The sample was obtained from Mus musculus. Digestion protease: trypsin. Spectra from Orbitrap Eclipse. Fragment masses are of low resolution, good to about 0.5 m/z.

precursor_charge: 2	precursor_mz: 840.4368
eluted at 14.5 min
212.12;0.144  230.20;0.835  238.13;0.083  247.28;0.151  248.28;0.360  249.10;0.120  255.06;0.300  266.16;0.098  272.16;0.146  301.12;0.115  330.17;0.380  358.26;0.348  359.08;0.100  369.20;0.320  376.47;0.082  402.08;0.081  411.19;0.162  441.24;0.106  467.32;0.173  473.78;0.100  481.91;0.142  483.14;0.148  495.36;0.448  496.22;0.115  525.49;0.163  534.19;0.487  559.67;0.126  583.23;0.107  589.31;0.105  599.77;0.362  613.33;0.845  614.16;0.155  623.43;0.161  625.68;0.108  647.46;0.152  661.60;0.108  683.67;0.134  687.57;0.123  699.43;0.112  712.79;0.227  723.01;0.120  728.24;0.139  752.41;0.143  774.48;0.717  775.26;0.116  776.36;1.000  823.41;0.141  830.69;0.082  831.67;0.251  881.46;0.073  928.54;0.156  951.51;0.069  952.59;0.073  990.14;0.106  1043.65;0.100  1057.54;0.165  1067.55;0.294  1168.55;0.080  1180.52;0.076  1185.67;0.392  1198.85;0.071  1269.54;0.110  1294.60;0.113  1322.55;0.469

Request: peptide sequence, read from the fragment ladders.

The neutral mass of the precursor (m/z 840.4368, 2+) is 1678.859 Da.

Reading the y ions from the C-terminus, with water plus a proton (19.018) as the start:
y2 272.16: +253.14 = a gap consistent with P + R
y ion 613.33: +341.17 = residues not identified by this step
y ion 928.54: +315.21 = a gap consistent with E + W
y ion 1057.54: +129.00 = E
y ion 1185.67: +128.13 = Q
y ion 1322.55: +136.88 = H
Beyond the last y ion, up to the whole peptide (MH+): 357.32 = Q with the terminal +229.16

Stepping through the b ions from the N-terminus, beginning from a proton (1.007):
b1 358.26: +357.25 = Q with the terminal +229.16
b2 495.36: +137.10 = H
b3 623.43: +128.07 = Q
b4 752.41: +128.98 = E
b6 952.59: +200.18 = a gap consistent with A + E, or L/I + S, or T + V
b7 1067.55: +114.96 = D
b8 1180.52: +112.97 = L/I
b9 1294.60: +114.08 = N
Delta mass, final b ion to full peptide (MH+ minus water): 367.26 = residues not identified by this step

Across the two ladders, b 1294.60 to the complement of y 272.16: 114.11 = N

From these steps alone: [+229.1629]-QHQE<200.18>DLNN<253.14>. Any L could be I.

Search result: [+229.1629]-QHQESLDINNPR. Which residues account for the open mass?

The gap of 200.18 is SL, calculated 200.116.
The gap of 253.14 is PR, calculated 253.154.
The peptide's calculated mass is 1678.859 Da.

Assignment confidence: 99%
Fragment ions: 272.16 y2 | 330.17 a1 | 358.26 b1 | 359.08 b1 iso1 | 369.20 y3-NH3 | 467.32 a2 | 495.36 b2 | 496.22 b2 iso1 | 613.33 y5 | 614.16 y5 iso1 | 623.43 b3 | 752.41 b4 | 831.67 parent-H2O++ | 928.54 y8 | 952.59 b6 | 1057.54 y9 | 1067.55 b7 | 1168.55 y10-NH3 | 1180.52 b8 | 1185.67 y10 | 1294.60 b9 | 1322.55 y11